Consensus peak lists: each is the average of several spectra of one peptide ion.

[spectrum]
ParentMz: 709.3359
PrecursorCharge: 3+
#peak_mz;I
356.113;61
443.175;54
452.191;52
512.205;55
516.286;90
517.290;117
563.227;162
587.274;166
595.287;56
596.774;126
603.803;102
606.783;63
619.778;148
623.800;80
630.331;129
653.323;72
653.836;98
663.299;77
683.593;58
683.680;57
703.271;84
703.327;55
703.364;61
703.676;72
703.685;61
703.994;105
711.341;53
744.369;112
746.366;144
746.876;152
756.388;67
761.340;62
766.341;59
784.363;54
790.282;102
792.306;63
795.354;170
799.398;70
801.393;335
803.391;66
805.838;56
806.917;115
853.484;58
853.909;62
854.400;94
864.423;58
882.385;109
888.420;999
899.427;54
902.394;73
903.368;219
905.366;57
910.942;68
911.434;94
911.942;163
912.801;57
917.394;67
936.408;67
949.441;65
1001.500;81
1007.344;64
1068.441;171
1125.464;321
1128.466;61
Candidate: DGSHLLN[Deamidated]GSAN[Deamidated]GISGNNPLMR [99%]
Modifications: deamidation on N7 and deamidation on N11
Matched intensity: 48%
Bonds covered: 10 of 20
Order not fixed by the main ion series: D1-G8, P18-R21
Assigned peaks:
888.42  y8
801.39  y7
1125.46  b12
1068.44  b11
795.35  b8
587.27  y11++
563.23  b12++
619.78  b13++
630.33  y5
744.37  y6
882.39  b9
516.29  y4
1001.50  y9
663.30  b14++
902.39  b19-NH3++
936.41  b10-NH3
805.84  b17++
703.33  p-H2O+++
784.36  y7-NH3

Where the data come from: This sample is of Zea mays origin. The method of fragmentation was CID.